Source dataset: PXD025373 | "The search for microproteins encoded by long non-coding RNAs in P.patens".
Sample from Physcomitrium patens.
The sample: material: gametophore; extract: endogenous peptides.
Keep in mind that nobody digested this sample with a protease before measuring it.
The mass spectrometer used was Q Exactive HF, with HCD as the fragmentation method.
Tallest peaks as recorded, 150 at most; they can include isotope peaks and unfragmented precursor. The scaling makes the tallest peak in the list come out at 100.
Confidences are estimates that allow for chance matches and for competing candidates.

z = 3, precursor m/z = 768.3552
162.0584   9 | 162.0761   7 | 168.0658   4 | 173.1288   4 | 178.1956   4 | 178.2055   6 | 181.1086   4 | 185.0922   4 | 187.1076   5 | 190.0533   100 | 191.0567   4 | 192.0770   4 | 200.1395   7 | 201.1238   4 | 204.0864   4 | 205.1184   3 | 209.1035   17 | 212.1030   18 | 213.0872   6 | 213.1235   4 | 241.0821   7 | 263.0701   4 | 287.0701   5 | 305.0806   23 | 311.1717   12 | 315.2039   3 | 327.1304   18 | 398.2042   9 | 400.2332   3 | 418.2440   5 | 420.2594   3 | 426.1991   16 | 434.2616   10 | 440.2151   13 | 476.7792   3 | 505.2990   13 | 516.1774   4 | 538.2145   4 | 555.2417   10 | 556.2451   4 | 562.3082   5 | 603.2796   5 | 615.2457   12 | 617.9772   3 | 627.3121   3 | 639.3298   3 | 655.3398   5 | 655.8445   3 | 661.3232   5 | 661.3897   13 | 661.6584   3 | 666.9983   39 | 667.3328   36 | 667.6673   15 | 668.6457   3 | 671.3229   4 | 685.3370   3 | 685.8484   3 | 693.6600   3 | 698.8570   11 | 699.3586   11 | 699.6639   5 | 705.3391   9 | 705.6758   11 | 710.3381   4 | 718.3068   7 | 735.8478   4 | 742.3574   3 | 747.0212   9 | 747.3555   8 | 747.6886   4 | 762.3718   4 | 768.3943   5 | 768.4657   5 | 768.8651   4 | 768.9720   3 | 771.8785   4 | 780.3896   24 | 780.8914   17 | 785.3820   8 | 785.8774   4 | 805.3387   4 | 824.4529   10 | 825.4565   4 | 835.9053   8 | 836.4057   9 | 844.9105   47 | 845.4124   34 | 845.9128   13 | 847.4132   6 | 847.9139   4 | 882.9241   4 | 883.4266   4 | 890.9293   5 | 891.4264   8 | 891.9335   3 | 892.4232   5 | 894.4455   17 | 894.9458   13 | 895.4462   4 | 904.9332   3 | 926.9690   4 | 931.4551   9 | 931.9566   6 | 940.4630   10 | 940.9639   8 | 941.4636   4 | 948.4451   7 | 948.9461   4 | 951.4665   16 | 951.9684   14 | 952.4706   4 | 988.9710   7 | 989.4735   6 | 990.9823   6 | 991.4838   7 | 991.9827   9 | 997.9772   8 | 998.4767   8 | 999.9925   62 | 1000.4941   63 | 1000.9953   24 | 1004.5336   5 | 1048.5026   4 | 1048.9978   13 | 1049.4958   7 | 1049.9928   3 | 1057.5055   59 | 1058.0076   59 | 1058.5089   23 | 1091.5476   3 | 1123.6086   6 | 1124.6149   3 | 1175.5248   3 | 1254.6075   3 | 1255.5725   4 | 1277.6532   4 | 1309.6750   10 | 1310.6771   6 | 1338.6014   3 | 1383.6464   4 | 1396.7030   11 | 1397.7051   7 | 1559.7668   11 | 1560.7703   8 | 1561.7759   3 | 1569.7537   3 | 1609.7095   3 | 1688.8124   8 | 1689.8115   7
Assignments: 434.2616 (y4); 505.2990 (y5); 661.3897 (y7); 824.4529 (y8); 476.7792 (y9²⁺); 1123.6086 (y11); 562.3082 (y11²⁺); 1309.6750 (y13); 655.3398 (y13²⁺); 1396.7030 (y14); 698.8570 (y14²⁺); 1559.7668 (y15); 780.3896 (y15²⁺); 1688.8124 (y16); 844.9105 (y16²⁺); 894.4455 (y17²⁺); 951.4665 (y18²⁺); 999.9925 (y19²⁺); 666.9983 (y19³⁺); 1057.5055 (y20²⁺); 705.3391 (y20³⁺); 190.0533 (b1); 305.0806 (b2); 516.1774 (b4); 615.2457 (b5); 201.1238 (y2-H2O); 771.8785 (y15-NH3²⁺); 835.9053 (y16-H2O²⁺); 990.9823 (y19-H2O²⁺); 1048.5026 (y20-H2O²⁺); 1048.9978 (y20-NH3²⁺); 241.0821 (b2-CH4SO); 287.0701 (b2-H2O); 162.0584 (a1); 747.0212 (precursor-CH4SO³⁺); 185.0922 (internal DP-CO); 187.1076 (internal SV); 200.1395 (internal AK); 212.1030 (internal PN); 213.0872 (internal DP); 311.1717 (internal PNV); 315.2039 (internal KSV); 327.1304 (internal DPN); 426.1991 (internal DPNV); 440.2151 (internal PNVE); 603.2796 (internal PNVEY); 191.0567 (b1 isotope); 655.8445 (y13²⁺ isotope); 667.3328 (y19³⁺ isotope); 667.6673 (y19³⁺ 2nd isotope); 699.3586 (y14²⁺ isotope); 705.6758 (y20³⁺ isotope); 747.3555 (precursor-CH4SO³⁺ isotope); 747.6886 (precursor-CH4SO³⁺ 2nd isotope); 780.8914 (y15²⁺ isotope); 825.4565 (y8 isotope); 836.4057 (y16-H2O²⁺ isotope); 845.4124 (y16²⁺ isotope); 845.9128 (y16²⁺ 2nd isotope); 894.9458 (y17²⁺ isotope); 895.4462 (y17²⁺ 2nd isotope); 951.9684 (y18²⁺ isotope); 952.4706 (y18²⁺ 2nd isotope); 991.4838 (y19-H2O²⁺ isotope); 991.9827 (y19-H2O²⁺ 2nd isotope); 1000.4941 (y19²⁺ isotope); 1000.9953 (y19²⁺ 2nd isotope); 1049.4958 (y20-NH3²⁺ isotope); 1049.9928 (y20-NH3²⁺ 2nd isotope); 1058.0076 (y20²⁺ isotope); 1058.5089 (y20²⁺ 2nd isotope); 1124.6149 (y11 isotope); 1310.6771 (y13 isotope); 1397.7051 (y14 isotope); 1560.7703 (y15 isotope); 1561.7759 (y15 2nd isotope); 1689.8115 (y16 isotope)
Rank 1: (+42.01)-M(+15.99)DPNVEYSGEGNKYGVAKSVT [99%]
PTMs: acetylation on the N-terminus and oxidation on M1; Theoretical neutral mass: 2302.0423 Da; Precursor error: +0.6 ppm; Backbone bonds with an ion: 14 of 20; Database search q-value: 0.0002; Protein: Uncharacterized protein (LOC112289049, A0A2K1JTI2); Species: Physcomitrium patens; Neutral mass: 2302.044 Da